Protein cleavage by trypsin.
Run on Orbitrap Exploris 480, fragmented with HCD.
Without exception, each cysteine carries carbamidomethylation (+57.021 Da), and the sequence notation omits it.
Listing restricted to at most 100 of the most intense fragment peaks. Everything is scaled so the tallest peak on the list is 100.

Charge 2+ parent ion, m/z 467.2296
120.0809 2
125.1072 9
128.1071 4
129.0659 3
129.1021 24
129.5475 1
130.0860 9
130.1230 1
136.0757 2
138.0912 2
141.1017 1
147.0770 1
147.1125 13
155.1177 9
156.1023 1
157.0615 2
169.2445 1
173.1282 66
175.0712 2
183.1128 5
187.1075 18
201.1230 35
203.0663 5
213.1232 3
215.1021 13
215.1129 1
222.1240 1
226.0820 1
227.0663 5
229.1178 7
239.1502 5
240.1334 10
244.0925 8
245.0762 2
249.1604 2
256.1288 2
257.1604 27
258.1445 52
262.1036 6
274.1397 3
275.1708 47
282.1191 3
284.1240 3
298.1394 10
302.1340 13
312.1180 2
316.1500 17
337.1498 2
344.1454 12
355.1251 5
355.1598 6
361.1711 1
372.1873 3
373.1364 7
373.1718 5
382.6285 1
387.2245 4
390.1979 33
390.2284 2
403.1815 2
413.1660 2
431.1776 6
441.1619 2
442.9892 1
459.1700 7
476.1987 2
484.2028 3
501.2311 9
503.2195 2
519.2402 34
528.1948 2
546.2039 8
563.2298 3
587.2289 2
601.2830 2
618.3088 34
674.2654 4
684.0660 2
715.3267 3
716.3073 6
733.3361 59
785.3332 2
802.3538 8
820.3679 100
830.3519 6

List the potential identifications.
LSDVEDQK
Confidence in the match: near certain, 99%

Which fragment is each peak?
y7 820.3679 | a2 173.1282 | y6 733.3361 | y2-NH3 258.1445 | y2 275.1708 | b2 201.1230 | y4 519.2402 | y5 618.3088 | y3 390.1979 | y2-H2O 257.1604 | y1-H2O 129.1021 | int DV-CO 187.1075 | b3 316.1500 | y1 147.1125 | int DV 215.1021 | int SDV 302.1340 | int DVE 344.1454 | b3-H2O 298.1394 | y4-H2O 501.2311 | y1-NH3 130.0860 | y7-H2O 802.3538 | int DQ 244.0925 | int EDQ 373.1364 | int VE 229.1178 | int DVED 459.1700 | y6-NH3 716.3073 | int SDVE 431.1776 | int SD 203.0663 | y3-NH3 373.1718 | b2-H2O 183.1128 | int ED-H2O 227.0663 | int EDQ-H2O 355.1251 | int SDV-H2O 284.1240 | y3-H2O 372.1873 | y6-H2O 715.3267 | int ED 245.0762 | y5-NH3 601.2830 | int SD-CO 175.0712

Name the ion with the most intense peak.
At m/z 820.3679: y7, corresponding to the last 7 residues (SDVEDQK), charge 1+.

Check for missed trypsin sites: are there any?
The peptide contains none.